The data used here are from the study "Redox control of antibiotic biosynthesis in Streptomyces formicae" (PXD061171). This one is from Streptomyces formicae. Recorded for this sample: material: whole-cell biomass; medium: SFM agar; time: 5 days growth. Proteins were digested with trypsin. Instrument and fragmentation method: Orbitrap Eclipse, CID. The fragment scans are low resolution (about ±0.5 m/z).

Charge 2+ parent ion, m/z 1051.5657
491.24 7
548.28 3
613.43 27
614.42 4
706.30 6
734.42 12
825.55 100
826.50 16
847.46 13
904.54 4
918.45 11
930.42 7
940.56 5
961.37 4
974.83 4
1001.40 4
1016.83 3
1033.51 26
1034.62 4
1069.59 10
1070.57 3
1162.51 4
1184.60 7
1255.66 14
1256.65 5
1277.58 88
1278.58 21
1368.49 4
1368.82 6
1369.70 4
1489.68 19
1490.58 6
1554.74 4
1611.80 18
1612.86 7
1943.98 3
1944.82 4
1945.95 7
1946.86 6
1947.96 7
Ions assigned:
613.43,y(5)
825.55,y(7) +PD
940.56,y(8) +D
1069.59,y(9) +E
1184.60,y(10) +D
1255.66,y(11) +A
1368.82,y(12) +I
1554.74,y(13) +W
1611.80,y(14) +G
491.24,b(1) +(tmtpro)-W
548.28,b(2) +G
734.42,b(3) +W
847.46,b(4) +I
918.45,b(5) +A
1033.51,b(6) +D
1162.51,b(7) +E
1277.58,b(8) +D
1489.68,b(10) +PD
706.30,a(3)
614.42,y(5) M+1
826.50,y(7) M+1
1034.62,b(6) M+1
1070.57,y(9) M+1
1256.65,y(11) M+1
1278.58,b(8) M+1
1369.70,y(12) M+1
1490.58,b(10) M+1
1612.86,y(14) M+1
Call: (tmtpro)-WGWIADEDPDLLVLR, probability 0.99
Modified residues: a TMTpro tag on the N-terminus
Monoisotopic mass: 2101.1169 Da
Cleavages seen: 9 of 14
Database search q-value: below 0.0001
Organism: Streptomyces formicae
Residues whose order the peaks leave open: P9-D10, L11-R15